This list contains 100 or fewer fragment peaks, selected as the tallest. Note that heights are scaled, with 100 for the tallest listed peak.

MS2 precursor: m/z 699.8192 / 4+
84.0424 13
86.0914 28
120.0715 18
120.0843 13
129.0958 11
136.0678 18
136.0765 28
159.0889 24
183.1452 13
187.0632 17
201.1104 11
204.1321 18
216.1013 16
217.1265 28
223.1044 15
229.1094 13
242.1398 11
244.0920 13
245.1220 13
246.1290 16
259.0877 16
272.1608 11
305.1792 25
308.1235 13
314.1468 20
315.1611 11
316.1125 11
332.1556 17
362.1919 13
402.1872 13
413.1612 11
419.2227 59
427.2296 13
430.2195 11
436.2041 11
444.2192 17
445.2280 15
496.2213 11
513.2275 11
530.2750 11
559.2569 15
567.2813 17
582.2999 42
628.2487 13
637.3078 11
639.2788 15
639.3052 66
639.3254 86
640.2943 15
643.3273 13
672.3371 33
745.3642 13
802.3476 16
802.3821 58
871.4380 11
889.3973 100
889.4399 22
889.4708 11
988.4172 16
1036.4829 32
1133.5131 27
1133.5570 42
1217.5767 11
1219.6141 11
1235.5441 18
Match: IGWSLDSC[Carbamidomethyl]STQLGEEPFSYGYGGTGK
Estimated probability: 0.90
Modifications: carbamidomethylation on C8; Formula: C123H178N30O43S; Intensity explained: 46%; Organism: Homo sapiens; Residues the ladder does not order: I1-S4, L5-D6, S7-Q11, L12-E15, G20-Y21, G25-K26
Ion assignments:
204.13 y2
305.18 y3
419.22 y5
639.31 y7
802.38 y8
889.40 y9
1036.48 y10
1133.51 y11
444.22 b4
672.34 b6
1235.54 b11
201.11 y5-H2O²⁺
436.20 y9-H2O²⁺
988.42 b9-H2O
308.12 internal-SYG
314.15 internal-PFS-H2O
316.11 internal-GEE
332.16 internal-PFS
413.16 internal-GEEP
84.04 imm(E-H2O)
136.08 imm(Y)
159.09 imm(W)

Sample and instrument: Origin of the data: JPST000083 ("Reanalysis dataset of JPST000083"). The sample comes from Homo sapiens. Deep proteome profiling of a human induced pluripotent stem cell line by single-shot LC-MS/MS on a two-meter monolithic silica C18 capillary column without prefractionation. there are no experimental groups. Cleaved with trypsin. Spectrometer: TripleTOF 5600.